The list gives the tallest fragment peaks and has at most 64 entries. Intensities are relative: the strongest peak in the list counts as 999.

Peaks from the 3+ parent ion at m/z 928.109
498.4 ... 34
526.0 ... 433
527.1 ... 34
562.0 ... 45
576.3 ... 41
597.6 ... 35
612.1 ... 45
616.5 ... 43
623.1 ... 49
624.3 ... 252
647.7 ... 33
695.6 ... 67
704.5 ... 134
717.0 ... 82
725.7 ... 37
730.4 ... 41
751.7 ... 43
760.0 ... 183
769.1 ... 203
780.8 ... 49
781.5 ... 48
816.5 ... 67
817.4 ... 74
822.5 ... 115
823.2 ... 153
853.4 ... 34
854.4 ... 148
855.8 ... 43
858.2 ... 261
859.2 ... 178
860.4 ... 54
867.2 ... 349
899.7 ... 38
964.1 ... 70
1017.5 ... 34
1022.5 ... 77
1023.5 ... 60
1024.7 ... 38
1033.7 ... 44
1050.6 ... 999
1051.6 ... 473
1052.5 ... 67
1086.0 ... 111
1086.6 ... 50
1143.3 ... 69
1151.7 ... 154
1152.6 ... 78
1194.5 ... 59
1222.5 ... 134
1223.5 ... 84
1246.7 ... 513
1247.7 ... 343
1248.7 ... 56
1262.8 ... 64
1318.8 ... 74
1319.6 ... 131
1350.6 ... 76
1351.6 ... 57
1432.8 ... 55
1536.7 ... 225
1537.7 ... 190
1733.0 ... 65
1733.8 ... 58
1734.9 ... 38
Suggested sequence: DARSWNEYEAQGEPVPVEQVTHLQ (near certain)
Elemental formula: C121H180N34O42 | Bonds covered: 12 of 23 | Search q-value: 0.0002 | From protein: Probable sphingolipid long chain base-responsive protein pil1 (pil1, O74960) | Protein's organism: Schizosaccharomyces pombe | Residues whose order the peaks leave open: D1-N6, E7-Y8, P16-V17, E18-V20, T21-L23
Assigned peaks: 1050.6 [y9] | 1246.7 [y11] | 1051.6 [y9 iso1] | 526.0 [y9^2] | 867.2 [b15^2] | 1247.7 [y11 iso1] | 858.2 [b15-H2O^2 or b15-NH3^2] | 624.3 [y11^2] | 1536.7 [b13] | 769.1 [b13^2] | 1537.7 [b13 iso1] | 760.0 [b13-H2O^2] | 1151.7 [b9] | 854.4 [y7] | 704.5 [b12^2] | 1222.5 [b10] | 1223.5 [b10 iso1] | 717.0 [y13^2] | 1152.6 [b9 iso1] | 1022.5 [b8] | 1350.6 [b11] | 1318.8 [b23^2] | 817.4 [b14^2] | 1143.3 [b20^2] | 816.5 [y15^2] | 1023.5 [b8 iso1] | 1351.6 [b11 iso1] | 1432.8 [y13] | 576.3 [b9^2] | 730.4 [b6] | 498.4 [y4]

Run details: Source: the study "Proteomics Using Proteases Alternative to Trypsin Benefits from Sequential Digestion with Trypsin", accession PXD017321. Organism of origin: Schizosaccharomyces pombe OY26. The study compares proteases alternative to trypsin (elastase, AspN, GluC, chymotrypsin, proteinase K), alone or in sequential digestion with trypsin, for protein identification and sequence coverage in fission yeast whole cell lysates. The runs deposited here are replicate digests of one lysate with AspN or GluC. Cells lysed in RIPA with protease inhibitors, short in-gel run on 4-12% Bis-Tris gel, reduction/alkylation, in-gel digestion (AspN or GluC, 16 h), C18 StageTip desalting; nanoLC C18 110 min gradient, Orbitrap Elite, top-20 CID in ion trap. Recorded for this sample: strain: oy26; material: whole cell lysate; extract: in-gel digest with AspN. The sample was digested using Asp-N. Spectra were acquired by CID fragmentation; the instrument was LTQ Orbitrap Elite. Low-resolution MS/MS; allow 0.5 m/z on fragment masses.